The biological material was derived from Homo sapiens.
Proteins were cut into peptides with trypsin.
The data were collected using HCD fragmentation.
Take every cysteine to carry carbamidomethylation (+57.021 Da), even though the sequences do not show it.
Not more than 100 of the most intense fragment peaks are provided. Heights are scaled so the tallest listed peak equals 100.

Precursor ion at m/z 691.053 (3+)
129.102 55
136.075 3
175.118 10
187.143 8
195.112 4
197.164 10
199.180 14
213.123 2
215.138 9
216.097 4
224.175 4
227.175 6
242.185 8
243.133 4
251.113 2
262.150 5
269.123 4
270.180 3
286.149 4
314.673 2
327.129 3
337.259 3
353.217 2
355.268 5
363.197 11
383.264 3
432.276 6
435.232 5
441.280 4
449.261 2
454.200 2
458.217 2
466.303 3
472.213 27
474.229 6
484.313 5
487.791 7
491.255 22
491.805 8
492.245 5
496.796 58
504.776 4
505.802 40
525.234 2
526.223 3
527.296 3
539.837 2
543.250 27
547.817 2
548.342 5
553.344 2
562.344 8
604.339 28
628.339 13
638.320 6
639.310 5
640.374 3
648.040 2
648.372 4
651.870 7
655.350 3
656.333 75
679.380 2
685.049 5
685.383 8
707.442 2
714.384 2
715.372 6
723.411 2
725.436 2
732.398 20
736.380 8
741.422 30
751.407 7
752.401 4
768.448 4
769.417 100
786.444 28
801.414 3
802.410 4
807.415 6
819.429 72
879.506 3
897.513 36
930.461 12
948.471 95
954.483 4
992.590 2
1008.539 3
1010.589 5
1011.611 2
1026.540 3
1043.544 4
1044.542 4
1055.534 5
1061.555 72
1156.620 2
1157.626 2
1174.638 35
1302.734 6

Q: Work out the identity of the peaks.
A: 769.417 b7, 948.471 y8, 656.333 b6, 1061.555 y9, 819.429 y7, 496.796 b9-H2O^2, 505.802 b9^2, 897.513 b8, 1174.638 y10, 741.422 a7, 604.339 y5, 472.213 b4, 543.250 b5, 491.255 y4, 732.398 y6, 199.180 internal II-CO, 628.339 a6, 930.461 y8-H2O, 363.197 y3, 175.118 y1, 215.138 internal IE-CO, 242.185 internal IK, 685.383 p-NH3^3, 562.344 b10^2, 651.870 y11^2, 751.407 b7-H2O, 474.229 y4-NH3, 715.372 y6-NH3, 638.320 b6-H2O, 1302.734 y11, 227.175 internal II, 355.268 internal IIK, 1010.589 b9, 484.313 internal KLIE, 262.150 y2, 685.049 p-H2O^3, 639.310 b6-NH3, 802.410 y7-NH3, 1044.542 y9-H2O M+1, 269.123 b2-NH3, 286.149 b2, 243.133 internal IE, 648.372 y17^3 M+1, 216.097 internal SQ, 1043.544 y9-H2O, 801.414 y7-H2O, 526.223 b5-NH3, 879.506 b8-H2O, 992.590 b9-H2O, 1157.626 y10-H2O M+1, 454.200 b4-H2O, 714.384 y6-H2O, 648.040 y17^3, 1156.620 y10-H2O, 449.261 b8^2

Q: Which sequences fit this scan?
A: ERADAIIKLIESQIQTSR (prob. 99%)